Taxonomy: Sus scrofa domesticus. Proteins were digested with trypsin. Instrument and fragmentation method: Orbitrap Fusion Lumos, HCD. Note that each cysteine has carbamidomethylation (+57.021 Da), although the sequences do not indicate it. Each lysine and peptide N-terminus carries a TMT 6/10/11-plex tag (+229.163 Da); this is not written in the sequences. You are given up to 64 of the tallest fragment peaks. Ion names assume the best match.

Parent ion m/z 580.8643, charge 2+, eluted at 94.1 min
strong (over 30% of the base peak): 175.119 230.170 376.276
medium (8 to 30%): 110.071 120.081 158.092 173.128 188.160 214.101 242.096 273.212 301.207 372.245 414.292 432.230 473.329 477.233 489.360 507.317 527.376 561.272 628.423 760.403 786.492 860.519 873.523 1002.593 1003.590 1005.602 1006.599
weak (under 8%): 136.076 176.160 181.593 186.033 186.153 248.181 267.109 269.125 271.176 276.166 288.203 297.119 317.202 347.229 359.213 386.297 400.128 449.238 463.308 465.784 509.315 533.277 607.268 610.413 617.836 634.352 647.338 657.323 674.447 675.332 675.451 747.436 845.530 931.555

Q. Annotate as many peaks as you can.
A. y1 = 175.119, y2 = 288.203, y6 = 634.352, y7 = 747.436, y8 = 860.519, b1 = 301.207, b2 = 414.292, b3 = 527.376, b4 = 628.423, b6 = 786.492, b7 = 873.523, y1-NH3 = 158.092, y2-NH3 = 271.176, b4-H2O = 610.413, a1 = 273.212, a2 = 386.297, a7 = 845.530, tag ion = 230.170

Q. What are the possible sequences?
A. ALLTTGSLR (0.99)

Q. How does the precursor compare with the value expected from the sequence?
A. The calculated m/z equals 580.8637; accordingly, the error equals +1.1 ppm.

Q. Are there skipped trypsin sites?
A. There are none.

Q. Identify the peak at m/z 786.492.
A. m/z 786.492 is b6: the first 6 residues (ALLTTG), charge 1+.

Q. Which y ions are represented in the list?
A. y1, y2, y6, y7 and y8.